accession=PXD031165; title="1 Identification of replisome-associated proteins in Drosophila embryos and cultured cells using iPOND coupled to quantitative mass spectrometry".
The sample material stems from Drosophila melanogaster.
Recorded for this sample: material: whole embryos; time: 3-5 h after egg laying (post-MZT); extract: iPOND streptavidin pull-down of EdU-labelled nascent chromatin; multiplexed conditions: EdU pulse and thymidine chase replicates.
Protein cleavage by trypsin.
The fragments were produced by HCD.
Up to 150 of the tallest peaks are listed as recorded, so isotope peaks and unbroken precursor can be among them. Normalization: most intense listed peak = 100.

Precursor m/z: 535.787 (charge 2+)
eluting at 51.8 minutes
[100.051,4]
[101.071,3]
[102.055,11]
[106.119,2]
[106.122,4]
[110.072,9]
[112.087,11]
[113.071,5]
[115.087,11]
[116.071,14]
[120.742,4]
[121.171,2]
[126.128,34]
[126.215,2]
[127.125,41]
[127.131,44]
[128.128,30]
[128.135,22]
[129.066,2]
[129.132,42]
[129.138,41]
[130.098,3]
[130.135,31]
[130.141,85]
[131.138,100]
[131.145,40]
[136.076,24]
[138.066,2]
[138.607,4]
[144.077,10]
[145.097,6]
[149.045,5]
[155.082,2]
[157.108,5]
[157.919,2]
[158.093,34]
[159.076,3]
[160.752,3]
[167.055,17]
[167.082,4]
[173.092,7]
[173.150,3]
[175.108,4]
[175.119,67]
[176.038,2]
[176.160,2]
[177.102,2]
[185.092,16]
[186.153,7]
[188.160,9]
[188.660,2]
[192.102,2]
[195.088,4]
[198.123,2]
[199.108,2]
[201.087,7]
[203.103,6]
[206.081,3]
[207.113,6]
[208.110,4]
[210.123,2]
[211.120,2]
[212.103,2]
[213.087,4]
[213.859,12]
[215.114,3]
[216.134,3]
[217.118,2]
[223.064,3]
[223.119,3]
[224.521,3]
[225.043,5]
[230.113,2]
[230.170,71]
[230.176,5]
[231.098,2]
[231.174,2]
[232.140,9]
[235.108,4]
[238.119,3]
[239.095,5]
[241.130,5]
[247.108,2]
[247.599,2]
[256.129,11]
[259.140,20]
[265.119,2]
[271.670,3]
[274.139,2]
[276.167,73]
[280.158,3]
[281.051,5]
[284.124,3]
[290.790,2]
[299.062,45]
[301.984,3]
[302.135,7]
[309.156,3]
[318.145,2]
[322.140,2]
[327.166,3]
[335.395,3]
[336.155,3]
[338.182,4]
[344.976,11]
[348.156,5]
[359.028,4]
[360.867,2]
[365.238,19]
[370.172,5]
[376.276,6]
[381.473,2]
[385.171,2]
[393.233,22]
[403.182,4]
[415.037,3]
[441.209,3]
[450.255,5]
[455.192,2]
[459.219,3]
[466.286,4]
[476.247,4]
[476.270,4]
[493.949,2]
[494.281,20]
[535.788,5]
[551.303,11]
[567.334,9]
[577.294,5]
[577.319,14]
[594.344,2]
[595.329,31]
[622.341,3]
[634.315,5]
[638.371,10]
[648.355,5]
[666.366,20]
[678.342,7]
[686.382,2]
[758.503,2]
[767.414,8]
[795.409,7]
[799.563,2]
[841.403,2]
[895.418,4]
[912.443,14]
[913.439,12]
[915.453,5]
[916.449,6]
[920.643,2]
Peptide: [+229.1629]-YTTAETR 0.99
Chemical formula: C43[13C]4H76N11[15N]O16 | Monoisotopic mass: 1069.5607 Da | Protein's organism: Drosophila melanogaster
Fragment annotation: immonium E = 102.06, immonium R-NH3 = 112.09, reporter ion = 126.13, reporter ion = 127.13, reporter ion = 127.13, reporter ion = 128.13, reporter ion = 128.14, reporter ion = 129.13, reporter ion = 129.14, reporter ion = 130.14, reporter ion = 130.14, reporter ion = 131.14, reporter ion = 131.15, immonium Y = 136.08, int. TA-CO = 145.10, int. TA-H2O = 155.08, y1-H2O = 157.11, y1-NH3 = 158.09, int. TA = 173.09, int. TT-CO = 175.11, y1 = 175.12, int. TT-H2O = 185.09, int. AE = 201.09, int. TT = 203.10, int. ET-H2O = 213.09, y4-NH3²⁺ = 230.11, cleaved tag = 230.17, int. ET = 231.10, cleaved tag isotope = 231.17, int. TTA-H2O = 256.13, y2-NH3 = 259.14, int. TTA = 274.14, y2 = 276.17, int. TAE-H2O = 284.12, int. TAE = 302.14, a1 = 365.24, b1 = 393.23, int. TTAE = 403.18, y4-NH3 = 459.22, a2 = 466.29, y4 = 476.25, b2-H2O = 476.27, b2 = 494.28, precursor²⁺ = 535.79, a3 = 567.33, y5 = 577.29, b3-H2O = 577.32, b3 = 595.33, a4 = 638.37, b4-H2O = 648.36, b4 = 666.37, y6 = 678.34, a5 = 767.41, b5 = 795.41